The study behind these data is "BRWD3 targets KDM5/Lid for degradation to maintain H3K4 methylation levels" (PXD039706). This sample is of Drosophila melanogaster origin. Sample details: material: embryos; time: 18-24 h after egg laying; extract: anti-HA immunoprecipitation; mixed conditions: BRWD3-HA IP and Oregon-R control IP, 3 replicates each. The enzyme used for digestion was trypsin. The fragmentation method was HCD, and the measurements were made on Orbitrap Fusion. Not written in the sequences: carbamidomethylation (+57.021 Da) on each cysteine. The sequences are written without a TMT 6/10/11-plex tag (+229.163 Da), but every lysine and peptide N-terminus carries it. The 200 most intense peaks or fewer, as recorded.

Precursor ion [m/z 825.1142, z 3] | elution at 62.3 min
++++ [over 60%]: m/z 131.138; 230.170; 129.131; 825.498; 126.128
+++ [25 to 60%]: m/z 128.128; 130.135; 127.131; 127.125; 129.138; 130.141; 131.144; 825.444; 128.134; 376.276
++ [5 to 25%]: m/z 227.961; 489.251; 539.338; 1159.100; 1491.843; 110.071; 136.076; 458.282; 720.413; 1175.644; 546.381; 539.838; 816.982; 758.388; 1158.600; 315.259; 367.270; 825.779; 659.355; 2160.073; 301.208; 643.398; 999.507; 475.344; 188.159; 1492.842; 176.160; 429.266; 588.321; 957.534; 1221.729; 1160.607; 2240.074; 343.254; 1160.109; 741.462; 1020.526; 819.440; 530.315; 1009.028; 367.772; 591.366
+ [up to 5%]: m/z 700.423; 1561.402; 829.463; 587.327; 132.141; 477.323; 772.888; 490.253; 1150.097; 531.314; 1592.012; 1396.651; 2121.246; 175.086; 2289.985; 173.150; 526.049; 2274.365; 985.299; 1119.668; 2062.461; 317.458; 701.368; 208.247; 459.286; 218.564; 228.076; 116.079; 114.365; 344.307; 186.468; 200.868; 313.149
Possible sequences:
  IDENGVYNFDKENTK (0.99)
Elemental formula: C101[13C]12H176N23[15N]3O35
Monoisotopic mass: 2472.3105 Da
Precursor error: +4.1 ppm
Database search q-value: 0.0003
Observed mass: 2472.321 Da
Annotation: tag reporter = 131.138; cleaved tag = 230.170; tag reporter = 129.131; tag reporter = 126.128; tag reporter = 128.128; tag reporter = 130.135; tag reporter = 127.131; tag reporter = 127.125; tag reporter = 129.138; tag reporter = 130.141; tag reporter = 131.144; tag reporter = 128.134; y1+ = 376.276; y5++ = 539.338; immonium Y = 136.076; b2+ = 458.282; y4+ = 720.413; y5++ M+1 = 539.838; b5+ = 758.388; a1+ = 315.259; b1+ = 343.254; b7+ = 1020.526; prec-NH3+++ = 819.440; y3+ = 591.366; b3+ = 587.327; tag reporter M+1 = 132.141; y2+ = 477.323; b10+ = 1396.651; b4+ = 701.368; b2+ M+1 = 459.286